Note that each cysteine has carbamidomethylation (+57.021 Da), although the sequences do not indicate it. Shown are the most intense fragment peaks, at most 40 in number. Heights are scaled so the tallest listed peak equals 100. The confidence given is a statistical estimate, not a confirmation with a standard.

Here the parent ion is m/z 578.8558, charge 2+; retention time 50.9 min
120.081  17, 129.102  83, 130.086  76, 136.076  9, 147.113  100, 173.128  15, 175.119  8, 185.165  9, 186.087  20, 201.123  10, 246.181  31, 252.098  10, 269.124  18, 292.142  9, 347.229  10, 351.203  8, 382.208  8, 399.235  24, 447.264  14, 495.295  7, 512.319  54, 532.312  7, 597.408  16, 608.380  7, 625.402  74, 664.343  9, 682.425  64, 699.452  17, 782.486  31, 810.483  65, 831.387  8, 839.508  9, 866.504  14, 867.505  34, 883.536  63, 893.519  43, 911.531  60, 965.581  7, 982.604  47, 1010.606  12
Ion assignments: 147.113 y1; 246.181 y2; 347.229 y3; 532.312 y5; 399.235 b3; 512.319 b4; 625.402 b5; 682.425 b6; 810.483 b7; 911.531 b8; 1010.606 b9; 129.102 y1-H2O; 130.086 y1-NH3; 382.208 b3-NH3; 495.295 b4-NH3; 608.380 b5-NH3; 893.519 b8-H2O; 447.264 b8-H2O^2; 597.408 a5; 782.486 a7; 883.536 a8; 982.604 a9; 173.128 int TV-CO; 186.087 int GQ; 201.123 int TV
Plausible peptides: {"RIEILGQTVK": "99%"}
Modified residues: none | Molecular formula: C51H93N15O15 | Calculated monoisotopic mass: 1155.6976 Da | Matched intensity: 84% | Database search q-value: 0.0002 | Protein: Large ribosomal subunit protein bL9 (rplI, Q73M35) | Location: 113-122 | Species: Treponema denticola

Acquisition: Species sampled: Treponema denticola ATCC 35405. Experimental condition: strain: ATCC 35405. The peptides come from proteins digested with trypsin. Instrument used: Q Exactive.